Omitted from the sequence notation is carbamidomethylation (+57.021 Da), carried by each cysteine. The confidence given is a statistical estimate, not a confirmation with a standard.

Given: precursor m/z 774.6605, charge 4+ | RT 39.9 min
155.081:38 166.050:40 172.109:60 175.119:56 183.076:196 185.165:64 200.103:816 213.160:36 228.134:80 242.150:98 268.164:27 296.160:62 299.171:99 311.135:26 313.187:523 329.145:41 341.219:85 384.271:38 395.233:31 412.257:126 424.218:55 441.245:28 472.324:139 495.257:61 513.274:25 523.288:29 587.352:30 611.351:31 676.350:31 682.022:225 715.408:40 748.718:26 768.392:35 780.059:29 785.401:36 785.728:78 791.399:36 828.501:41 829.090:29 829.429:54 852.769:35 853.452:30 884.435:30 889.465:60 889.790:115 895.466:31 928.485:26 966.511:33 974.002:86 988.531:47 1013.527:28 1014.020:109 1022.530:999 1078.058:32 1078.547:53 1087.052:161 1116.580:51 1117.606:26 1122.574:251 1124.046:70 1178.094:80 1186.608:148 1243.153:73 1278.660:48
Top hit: AQLVQALQAEPPSRAPGHQQCLQDILAR 99%
Mods: only the fixed ones
Precursor error: +1.1 ppm
Explained intensity: 87%
Observed mass: 3094.613 Da
Order taken from the database: A1-Q2, P12-A15, P16-Q19, I25-A27
Peak annotations: y1 175.119 | y4 472.324 | y5 587.352 | y6 715.408 | y7 828.501 | y8 988.531 | y9 1116.580 | y13^2+ 768.392 | y17^2+ 974.002 | y18^2+ 1022.530 | y18^3+ 682.022 | y19^2+ 1087.052 | y20^2+ 1122.574 | y20^3+ 748.718 | y21^2+ 1186.608 | y21^3+ 791.399 | y22^2+ 1243.153 | y22^3+ 829.090 | y23^2+ 1278.660 | y23^3+ 852.769 | y24^3+ 895.466 | y25^3+ 928.485 | b2 200.103 | b3 313.187 | b4 412.257 | b6 611.351 | y18-18^2+ 1013.527 | y18-17^2+ 1014.020 | y19-18^2+ 1078.058 | y19-17^2+ 1078.547 | y21-17^2+ 1178.094 | b2-17 183.076 | b3-17 296.160 | b4-17 395.233 | b5-17 523.288 | a2 172.109 | int PG 155.081 | int LV-28 185.165 | int LV 213.160 | int VQ 228.134 | int QL 242.150 | int VQA 299.171 | int QAE-18 311.135 | int QAE 329.145 | int QLV 341.219 | int QALQ 441.245 | y22^3+ isotope 829.429

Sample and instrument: Sample details: run type: standard. Spectra were acquired by HCD fragmentation. These are synthetic peptides, not a digest.